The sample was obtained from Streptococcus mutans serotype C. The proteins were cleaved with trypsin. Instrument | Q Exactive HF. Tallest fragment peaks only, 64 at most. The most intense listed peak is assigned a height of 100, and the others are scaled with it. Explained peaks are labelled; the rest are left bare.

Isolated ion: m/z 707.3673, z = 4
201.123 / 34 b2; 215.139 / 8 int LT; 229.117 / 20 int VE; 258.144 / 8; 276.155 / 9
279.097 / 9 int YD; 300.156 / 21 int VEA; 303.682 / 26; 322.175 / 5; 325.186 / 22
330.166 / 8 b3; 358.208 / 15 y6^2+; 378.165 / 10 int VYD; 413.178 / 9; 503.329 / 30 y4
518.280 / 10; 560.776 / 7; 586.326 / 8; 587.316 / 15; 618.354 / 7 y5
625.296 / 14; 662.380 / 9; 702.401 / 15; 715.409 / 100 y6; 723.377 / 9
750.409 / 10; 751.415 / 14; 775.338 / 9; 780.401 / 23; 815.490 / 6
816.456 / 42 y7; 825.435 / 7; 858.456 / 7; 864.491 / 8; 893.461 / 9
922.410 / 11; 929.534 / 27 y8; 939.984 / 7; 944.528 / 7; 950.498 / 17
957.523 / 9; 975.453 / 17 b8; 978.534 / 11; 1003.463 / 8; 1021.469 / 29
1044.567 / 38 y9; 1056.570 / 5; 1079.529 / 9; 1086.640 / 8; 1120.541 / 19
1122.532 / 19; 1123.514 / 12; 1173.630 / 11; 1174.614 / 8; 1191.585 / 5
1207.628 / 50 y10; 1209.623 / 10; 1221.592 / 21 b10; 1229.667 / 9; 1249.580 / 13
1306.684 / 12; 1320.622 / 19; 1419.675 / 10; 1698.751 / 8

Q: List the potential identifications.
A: SIENYRPDFVVEAVYDLTPDSLRK
Assignment confidence: fairly high, 90%
Other candidates: none

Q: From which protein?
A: YqeG family HAD IIIA-type phosphatase (IGS65_009370, A0AAX1K270), residues 2 to 25.

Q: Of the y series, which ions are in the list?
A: y4, y5, y6, y7, y8, y9 and y10.

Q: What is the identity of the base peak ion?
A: Peak m/z 715.409 -> y6: the last 6 residues (PDSLRK), charge 1+.